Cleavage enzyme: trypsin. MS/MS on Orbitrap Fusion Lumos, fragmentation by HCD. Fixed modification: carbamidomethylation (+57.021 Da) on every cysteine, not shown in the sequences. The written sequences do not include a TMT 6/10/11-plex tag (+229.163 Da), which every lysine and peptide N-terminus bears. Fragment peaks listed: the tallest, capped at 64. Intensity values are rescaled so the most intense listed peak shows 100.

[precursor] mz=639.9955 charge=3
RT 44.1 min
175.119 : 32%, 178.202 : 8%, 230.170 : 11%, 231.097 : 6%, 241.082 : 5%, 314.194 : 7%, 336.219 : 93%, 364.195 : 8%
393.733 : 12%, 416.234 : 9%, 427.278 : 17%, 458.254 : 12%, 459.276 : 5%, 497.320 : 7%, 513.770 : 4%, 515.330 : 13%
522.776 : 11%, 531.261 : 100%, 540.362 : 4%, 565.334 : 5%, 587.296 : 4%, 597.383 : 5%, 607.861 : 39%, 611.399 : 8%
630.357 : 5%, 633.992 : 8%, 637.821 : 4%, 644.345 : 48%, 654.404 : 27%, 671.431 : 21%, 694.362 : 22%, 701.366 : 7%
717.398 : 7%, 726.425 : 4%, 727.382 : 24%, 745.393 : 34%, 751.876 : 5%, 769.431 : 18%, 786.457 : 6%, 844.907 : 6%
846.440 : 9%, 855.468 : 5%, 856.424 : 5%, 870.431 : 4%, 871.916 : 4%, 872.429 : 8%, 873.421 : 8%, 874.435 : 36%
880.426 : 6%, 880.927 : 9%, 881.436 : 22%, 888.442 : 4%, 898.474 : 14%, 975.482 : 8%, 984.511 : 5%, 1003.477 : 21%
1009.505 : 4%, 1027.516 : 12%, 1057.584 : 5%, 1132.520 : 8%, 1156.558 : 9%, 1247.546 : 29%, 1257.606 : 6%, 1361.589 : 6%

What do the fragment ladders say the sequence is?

For precursor m/z 639.9955 and charge 3+: neutral mass 1916.965 Da.

For the y series, read from the C-terminus and start from water plus a proton (19.018):
y1 175.119: +156.101 = R
y 671.431: +496.312 = an unresolved gap
y 786.457: +115.026 = D
MH+ - last y ion: 1131.51 = an unresolved gap

b fragments, read from the N-terminus, starting with one proton (1.007):
b 416.234: +415.227 = possibly W, or A + D, or E + G, after taking off the terminal +229.16 (order not shown)
b 531.261: +115.027 = D
b 644.345: +113.084 = L/I
b 745.393: +101.048 = T
b 874.435: +129.042 = E
b 1003.477: +129.042 = E
b 1132.520: +129.043 = E
b 1247.546: +115.026 = D
b 1361.589: +114.043 = maybe N, or G + G

Between the cleavages of b 1361.589 and y 175.119, by the precursor mass: 382.27 = an unresolved gap

Reading, N- to C-terminus: [gap 415.227]DLTEEED[gap 114.043][gap 382.27]R (unresolved stretches are given as masses). Read L as L or I.

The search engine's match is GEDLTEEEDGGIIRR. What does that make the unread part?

(+229.16)-GE weighs 415.227, for the gap of 415.227.
GG weighs 114.043, for the gap of 114.043.
IIR weighs 382.269, for the gap of 382.27.
Its calculated mass is 1916.964 Da, and the precursor gives 1916.965.

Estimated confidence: 0.99
Interpreted peaks: y1 = 175.119; tag ion = 230.170; int. TE = 231.097; y2-17 = 314.194; y6^2+ = 336.219; y7^2+ = 393.733; b2 = 416.234; y3-17 = 427.278; y8^2+ = 458.254; y9-18^2+ = 513.770; y9^2+ = 522.776; b3 = 531.261; y4-17 = 540.362; y10^2+ = 587.296; y5-17 = 597.383; precursor-18^3+ = 633.992; y11^2+ = 637.821; b4 = 644.345; y6-17 = 654.404; y6 = 671.431; y12^2+ = 694.362; a5 = 717.398; b5-18 = 727.382; b5 = 745.393; y13^2+ = 751.876; y7-17 = 769.431; y7 = 786.457; a6 = 846.440; b6-18 = 856.424; b14^2+ = 872.429; b6 = 874.435; y8-17 = 898.474; a7 = 975.482; b7 = 1003.477; y9-17 = 1027.516; b8 = 1132.520; y10-17 = 1156.558; b9 = 1247.546; y11-17 = 1257.606; b11 = 1361.589